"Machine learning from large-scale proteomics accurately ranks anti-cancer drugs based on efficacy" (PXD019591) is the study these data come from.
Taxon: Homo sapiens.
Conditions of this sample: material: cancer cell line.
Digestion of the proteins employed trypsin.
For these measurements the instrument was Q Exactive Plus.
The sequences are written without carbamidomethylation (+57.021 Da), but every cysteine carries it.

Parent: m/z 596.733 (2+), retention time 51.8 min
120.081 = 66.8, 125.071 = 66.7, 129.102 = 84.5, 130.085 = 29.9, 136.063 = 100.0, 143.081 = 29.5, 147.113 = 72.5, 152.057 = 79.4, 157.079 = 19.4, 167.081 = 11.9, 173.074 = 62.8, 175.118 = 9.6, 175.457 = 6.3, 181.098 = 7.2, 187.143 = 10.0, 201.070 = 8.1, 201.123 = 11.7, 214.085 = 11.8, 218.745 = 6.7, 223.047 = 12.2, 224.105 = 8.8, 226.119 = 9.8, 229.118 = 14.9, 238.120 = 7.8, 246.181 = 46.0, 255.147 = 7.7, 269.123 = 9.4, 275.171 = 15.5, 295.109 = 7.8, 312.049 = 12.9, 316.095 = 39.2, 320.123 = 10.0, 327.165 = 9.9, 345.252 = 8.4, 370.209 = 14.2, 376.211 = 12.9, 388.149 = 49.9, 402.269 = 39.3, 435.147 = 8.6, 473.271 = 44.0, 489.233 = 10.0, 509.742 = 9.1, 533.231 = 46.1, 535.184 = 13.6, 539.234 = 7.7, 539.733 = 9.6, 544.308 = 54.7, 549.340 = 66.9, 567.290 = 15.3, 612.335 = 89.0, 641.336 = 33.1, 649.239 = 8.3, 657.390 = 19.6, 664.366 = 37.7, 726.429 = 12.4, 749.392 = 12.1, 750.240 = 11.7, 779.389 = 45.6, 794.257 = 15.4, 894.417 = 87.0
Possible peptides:
  S(+79.97)MDDDFGVVK (0.99)
Modifications: phosphorylation on S1
Formula: C47H74N11O21PS
Matched intensity: 40%
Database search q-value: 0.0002
Protein: Segment polarity protein dishevelled homolog DVL-3 (DVL3, Q92997)
Residues: 48-57
Taxon: Homo sapiens
Observed mass: 1191.451 Da
Order not fixed by the main ion series: S1-M2
What each peak is:
imm F	120.081
y1-H2O	129.102
y1-NH3	130.085
y1	147.113
b2-H3PO4	201.070
y2	246.181
y5^2+	275.171
b3-H3PO4	316.095
DFG internal	320.123
y3	345.252
y4	402.269
DDFG internal	435.147
y5	549.340
y6	664.366
b7-H3PO4	750.240
y7	779.389
y8	894.417